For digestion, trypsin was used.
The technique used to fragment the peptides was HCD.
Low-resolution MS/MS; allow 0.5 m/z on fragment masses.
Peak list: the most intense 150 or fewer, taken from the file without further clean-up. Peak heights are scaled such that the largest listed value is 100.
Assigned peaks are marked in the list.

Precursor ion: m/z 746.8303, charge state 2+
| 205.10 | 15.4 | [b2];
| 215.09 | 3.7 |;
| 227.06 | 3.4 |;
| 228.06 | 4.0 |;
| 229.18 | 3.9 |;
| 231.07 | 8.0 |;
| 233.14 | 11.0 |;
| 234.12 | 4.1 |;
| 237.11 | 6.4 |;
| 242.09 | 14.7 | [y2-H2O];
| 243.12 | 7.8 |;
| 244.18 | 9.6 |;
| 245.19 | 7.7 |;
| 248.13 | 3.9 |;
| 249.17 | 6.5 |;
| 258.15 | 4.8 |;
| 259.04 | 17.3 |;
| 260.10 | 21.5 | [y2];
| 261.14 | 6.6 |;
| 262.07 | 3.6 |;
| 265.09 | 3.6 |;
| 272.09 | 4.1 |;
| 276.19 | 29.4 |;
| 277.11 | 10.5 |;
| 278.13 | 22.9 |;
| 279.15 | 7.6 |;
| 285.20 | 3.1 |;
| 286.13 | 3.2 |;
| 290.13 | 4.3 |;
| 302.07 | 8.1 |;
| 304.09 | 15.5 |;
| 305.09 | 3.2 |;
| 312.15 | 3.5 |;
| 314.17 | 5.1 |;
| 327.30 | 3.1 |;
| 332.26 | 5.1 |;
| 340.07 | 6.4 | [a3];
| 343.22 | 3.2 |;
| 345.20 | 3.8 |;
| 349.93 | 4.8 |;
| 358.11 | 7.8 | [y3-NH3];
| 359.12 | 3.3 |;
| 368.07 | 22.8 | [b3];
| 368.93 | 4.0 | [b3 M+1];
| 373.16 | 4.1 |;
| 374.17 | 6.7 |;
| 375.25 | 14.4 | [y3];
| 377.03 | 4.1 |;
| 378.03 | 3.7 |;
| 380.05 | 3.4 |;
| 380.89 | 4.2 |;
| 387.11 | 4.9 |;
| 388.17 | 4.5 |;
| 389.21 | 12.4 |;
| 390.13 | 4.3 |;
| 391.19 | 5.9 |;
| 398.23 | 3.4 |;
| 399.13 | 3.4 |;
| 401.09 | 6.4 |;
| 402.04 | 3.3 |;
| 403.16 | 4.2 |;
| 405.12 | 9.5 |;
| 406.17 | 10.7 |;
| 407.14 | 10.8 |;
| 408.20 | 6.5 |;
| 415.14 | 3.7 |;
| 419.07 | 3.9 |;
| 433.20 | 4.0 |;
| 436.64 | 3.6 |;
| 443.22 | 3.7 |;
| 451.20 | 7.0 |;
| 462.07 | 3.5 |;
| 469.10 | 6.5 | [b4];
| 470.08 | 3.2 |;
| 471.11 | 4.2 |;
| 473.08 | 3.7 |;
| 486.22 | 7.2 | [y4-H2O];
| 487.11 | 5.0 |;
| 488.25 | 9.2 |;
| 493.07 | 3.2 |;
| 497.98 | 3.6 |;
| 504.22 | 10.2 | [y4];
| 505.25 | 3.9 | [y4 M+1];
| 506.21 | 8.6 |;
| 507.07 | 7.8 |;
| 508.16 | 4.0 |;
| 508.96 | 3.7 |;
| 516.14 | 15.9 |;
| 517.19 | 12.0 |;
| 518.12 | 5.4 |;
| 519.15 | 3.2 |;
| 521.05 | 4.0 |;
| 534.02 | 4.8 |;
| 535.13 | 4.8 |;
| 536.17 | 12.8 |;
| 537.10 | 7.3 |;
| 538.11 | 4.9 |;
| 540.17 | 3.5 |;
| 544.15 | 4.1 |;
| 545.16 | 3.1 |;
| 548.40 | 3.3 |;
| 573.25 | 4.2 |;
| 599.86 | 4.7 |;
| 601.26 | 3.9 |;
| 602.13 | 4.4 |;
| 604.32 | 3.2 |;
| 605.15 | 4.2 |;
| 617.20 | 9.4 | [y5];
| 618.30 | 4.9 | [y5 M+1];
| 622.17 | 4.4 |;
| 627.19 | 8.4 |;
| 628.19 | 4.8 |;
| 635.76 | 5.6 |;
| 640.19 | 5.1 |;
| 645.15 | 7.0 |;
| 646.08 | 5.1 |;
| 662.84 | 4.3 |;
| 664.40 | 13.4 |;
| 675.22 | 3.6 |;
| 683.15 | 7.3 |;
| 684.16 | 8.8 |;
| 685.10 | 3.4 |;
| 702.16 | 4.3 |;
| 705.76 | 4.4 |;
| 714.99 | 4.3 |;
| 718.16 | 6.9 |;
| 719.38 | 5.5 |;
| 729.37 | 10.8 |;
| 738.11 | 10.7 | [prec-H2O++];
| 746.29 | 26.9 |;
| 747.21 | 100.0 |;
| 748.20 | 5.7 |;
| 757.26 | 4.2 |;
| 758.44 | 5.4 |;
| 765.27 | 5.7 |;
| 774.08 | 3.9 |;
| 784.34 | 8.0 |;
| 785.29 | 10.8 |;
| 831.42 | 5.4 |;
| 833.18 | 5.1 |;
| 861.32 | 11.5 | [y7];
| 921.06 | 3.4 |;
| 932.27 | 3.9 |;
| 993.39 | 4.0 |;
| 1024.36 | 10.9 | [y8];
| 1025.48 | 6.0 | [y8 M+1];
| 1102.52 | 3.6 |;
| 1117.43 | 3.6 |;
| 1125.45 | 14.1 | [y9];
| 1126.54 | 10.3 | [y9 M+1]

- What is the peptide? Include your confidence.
  1) M(+15.99)GYTYDEIEDLK	99%

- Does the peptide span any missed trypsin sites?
  No missed sites.

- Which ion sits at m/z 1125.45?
  It is y9 at m/z 1125.45: the last 9 residues (TYDEIEDLK), charge 1+.

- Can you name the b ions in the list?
  b2, b3 and b4.